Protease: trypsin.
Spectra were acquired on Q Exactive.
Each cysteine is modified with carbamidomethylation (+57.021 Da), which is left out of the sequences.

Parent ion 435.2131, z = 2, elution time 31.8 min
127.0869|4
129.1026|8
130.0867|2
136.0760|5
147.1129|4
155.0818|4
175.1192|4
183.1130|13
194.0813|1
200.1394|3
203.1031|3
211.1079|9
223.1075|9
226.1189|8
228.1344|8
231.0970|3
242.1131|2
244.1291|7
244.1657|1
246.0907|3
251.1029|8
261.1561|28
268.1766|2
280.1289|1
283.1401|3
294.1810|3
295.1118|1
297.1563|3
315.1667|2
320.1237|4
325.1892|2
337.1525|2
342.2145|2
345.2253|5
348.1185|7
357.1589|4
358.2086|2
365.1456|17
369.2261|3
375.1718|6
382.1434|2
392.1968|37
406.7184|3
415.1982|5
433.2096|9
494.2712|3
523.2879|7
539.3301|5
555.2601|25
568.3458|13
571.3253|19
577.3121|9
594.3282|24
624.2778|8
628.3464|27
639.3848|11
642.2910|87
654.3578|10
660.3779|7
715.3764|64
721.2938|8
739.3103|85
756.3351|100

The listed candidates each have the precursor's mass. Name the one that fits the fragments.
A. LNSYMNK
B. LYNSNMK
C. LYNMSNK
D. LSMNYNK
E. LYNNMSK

A
Counting the matched b and y ions gives 8 for A, 3 for B, 3 for C, 3 for D and 2 for E.

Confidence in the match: secure
Matched peaks: y1-18 = 129.1026, y1-17 = 130.0867, Imm-Y = 136.0760, y1 = 147.1129, a2 = 200.1394, b2-17 = 211.1079, int(SY-28) = 223.1075, b2 = 228.1344, y2-17 = 244.1291, int(MN) = 246.0907, int(SY) = 251.1029, y2 = 261.1561, int(YM) = 295.1118, b3-18 = 297.1563, b3 = 315.1667, int(NSY) = 365.1456, y3-17 = 375.1718, int(SYM) = 382.1434, y3 = 392.1968, y4 = 555.2601, y5-18 = 624.2778, y5 = 642.2910, y6-17 = 739.3103, y6 = 756.3351